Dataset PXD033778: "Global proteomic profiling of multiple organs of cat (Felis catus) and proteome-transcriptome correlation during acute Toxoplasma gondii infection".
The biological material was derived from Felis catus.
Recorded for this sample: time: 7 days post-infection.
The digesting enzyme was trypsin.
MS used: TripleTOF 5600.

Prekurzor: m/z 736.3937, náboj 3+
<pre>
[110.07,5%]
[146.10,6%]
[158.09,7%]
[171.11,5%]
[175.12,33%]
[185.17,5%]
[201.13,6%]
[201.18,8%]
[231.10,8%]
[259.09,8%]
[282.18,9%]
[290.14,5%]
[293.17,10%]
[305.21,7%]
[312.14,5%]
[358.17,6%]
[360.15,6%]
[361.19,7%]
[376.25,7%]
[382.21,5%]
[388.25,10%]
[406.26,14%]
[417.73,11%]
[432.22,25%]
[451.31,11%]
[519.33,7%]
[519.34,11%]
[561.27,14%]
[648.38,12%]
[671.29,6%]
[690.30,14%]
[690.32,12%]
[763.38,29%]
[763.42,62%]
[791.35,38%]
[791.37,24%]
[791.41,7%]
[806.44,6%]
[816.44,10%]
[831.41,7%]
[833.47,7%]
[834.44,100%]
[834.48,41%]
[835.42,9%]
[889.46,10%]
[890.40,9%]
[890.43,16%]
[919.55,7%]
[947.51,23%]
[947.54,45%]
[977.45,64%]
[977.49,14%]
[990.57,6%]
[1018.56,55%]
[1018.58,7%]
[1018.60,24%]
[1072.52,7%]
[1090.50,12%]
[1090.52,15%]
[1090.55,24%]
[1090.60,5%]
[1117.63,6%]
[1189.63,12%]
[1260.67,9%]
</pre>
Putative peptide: (+304.21)-TIEDAIAVLSVTEEAADR
Confidence: 99%
Close rivals: -
Formula: C87[13C]7H159N24[15N]O35
Calculated mass: 2206.1636 Da
Bonds covered: 17 of 17
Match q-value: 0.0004
Organism: Felis catus
Marked peaks:
| m/z | ion |
|---|---|
| 175.12 | y1 |
| 290.14 | y2 |
| 361.19 | y3 |
| 432.22 | y4 |
| 561.27 | y5 |
| 690.30 | y6 |
| 791.35 | y7 |
| 890.43 | y8 |
| 977.45 | y9 |
| 1090.55 | y10 |
| 1189.63 | y11 |
| 1260.67 | y12 |
| 406.26 | b1 |
| 519.34 | b2 |
| 648.38 | b3 |
| 763.42 | b4 |
| 834.44 | b5 |
| 947.54 | b6 |
| 1018.56 | b7 |
| 1117.63 | b8 |
| 158.09 | y1-NH3 |
| 1072.52 | y10-H2O |
| 816.44 | b5-H2O |
| 990.57 | a7 |
| 171.11 | AV internal |
| 231.10 | TE internal |
| 305.21 | intact tag |